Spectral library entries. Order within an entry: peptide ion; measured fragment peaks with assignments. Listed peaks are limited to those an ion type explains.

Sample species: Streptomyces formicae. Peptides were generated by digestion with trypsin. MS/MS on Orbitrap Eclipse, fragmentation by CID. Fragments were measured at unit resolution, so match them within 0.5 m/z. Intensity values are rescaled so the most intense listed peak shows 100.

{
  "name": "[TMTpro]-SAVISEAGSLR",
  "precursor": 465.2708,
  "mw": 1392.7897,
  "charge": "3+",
  "peaks": [[288.19,6,"y2"],[338.19,28,"b4^2"],[360.18,28,"y7^2"],[372.68,16,"b5-H2O^2"],[375.24,12,"y3"],[381.72,23,"b5^2"],[416.77,19,"y8^2"],[432.25,97,"y4"],[433.21,11,"y4 isotope"],[437.25,100,"b6-H2O^2"],[446.21,29,"b6^2"],[459.30,14,"parent-H2O^3"],[481.79,72,"b7^2"],[503.31,56,"y5"],[504.23,7,"y5 isotope"],[510.33,17,"b8^2"],[553.80,5,"b9^2"],[562.38,38,"b3"],[563.42,6,"b3 isotope"],[632.34,12,"y6"],[633.31,3,"y6 isotope"],[675.46,29,"b4"],[676.45,7,"b4 isotope"],[719.38,18,"y7"],[720.38,5,"y7 isotope"],[762.50,4,"b5"],[832.49,2,"y8"]]
}
Confidence in the match: near certain

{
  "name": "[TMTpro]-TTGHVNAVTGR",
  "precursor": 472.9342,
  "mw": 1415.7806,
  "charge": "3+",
  "peaks": [[333.21,8,"y3"],[351.16,100,"b4^2"],[400.72,32,"b5^2"],[427.28,8,"y8^2"],[432.18,12,"y4"],[457.76,24,"b6^2"],[467.15,23,"parent-H2O^3"],[493.21,19,"b7^2"],[503.30,15,"y5"],[504.26,2,"y5 isotope"],[542.77,6,"b8^2"],[564.32,24,"b3"],[565.29,5,"b3 isotope"],[617.33,60,"y6"],[701.42,15,"b4"],[702.31,3,"b4 isotope"],[716.40,25,"y7"],[717.41,8,"y7 isotope"]]
}
Confidence in the match: near certain